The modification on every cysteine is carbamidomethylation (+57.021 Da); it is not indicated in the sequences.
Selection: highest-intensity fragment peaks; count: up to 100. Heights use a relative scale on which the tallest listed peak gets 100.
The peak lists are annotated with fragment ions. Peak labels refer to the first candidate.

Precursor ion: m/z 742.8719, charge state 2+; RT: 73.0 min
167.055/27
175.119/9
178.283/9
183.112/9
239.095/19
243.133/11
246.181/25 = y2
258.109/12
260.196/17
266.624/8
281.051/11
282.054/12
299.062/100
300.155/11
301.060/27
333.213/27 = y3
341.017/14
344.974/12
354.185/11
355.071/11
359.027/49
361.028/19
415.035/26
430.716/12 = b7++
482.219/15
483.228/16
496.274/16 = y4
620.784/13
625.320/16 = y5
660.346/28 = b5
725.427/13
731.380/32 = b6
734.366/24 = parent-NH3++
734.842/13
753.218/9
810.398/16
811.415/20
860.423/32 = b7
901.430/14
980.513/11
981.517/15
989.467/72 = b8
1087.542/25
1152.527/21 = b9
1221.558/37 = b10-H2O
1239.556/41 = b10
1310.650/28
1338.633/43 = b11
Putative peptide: RENFIAEEYSVK (prob. 0.99)
Modifications: none | Elemental formula: C66H101N17O22 | Monoisotopic mass: 1483.7307 Da | Matched intensity: 40% | Protein: 1,3 propanediol dehydrogenase (dhaT, O67218) | Position in protein: 211-222 | Taxon: Aquifex aeolicus | Observed mass: 1483.729 Da | Stretches of unproven order: R1-I5

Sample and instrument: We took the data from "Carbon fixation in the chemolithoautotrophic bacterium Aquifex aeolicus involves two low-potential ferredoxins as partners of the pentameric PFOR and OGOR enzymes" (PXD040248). Sample origin: Aquifex aeolicus. Sample conditions: strain: VF5; material: cells; medium: SME mineral medium with thiosulfate under H2/CO2; time: late exponential phase; extract: total protein extract (5% SDS), S-Trap digestion. The digesting enzyme was trypsin. MS/MS on Q Exactive, fragmentation by HCD.